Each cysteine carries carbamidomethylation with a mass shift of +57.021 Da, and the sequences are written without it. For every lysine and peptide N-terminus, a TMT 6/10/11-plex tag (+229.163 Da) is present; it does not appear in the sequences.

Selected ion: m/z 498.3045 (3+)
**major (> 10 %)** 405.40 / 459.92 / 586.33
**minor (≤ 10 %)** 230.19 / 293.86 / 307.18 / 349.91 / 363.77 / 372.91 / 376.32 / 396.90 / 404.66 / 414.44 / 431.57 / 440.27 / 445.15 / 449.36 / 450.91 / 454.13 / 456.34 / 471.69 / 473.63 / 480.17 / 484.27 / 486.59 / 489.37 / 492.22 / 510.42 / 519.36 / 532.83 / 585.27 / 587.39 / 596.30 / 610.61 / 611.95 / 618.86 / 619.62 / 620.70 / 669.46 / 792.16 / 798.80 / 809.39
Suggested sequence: RINLT(ph)PLK 0.98
PTMs: phosphorylation on T5 | Precursor error: -1.8 ppm | Share of listed intensity explained: 66% | Backbone bonds with an ion: 3 of 7 | Taxon: Homo sapiens | Measured neutral mass: 1491.892 Da
Ion assignments: {"376.32": "y1+", "489.37": "y2+", "586.33": "y3+", "293.86": "y3++", "405.40": "b5-H3PO4++", "454.13": "b6-H3PO4++ or b5++", "587.39": "y3+ iso1"}

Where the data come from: organism=Homo sapiens. Recorded for this sample: strain: HEK293T; material: cells; extract: phosphopeptide enrichment (Fe-NTA); fraction: 1. The proteins had been digested by trypsin. The peptide ions were fragmented by CID; the mass spectrometer was Orbitrap Fusion Lumos. Fragment m/z values are accurate only to about 0.5.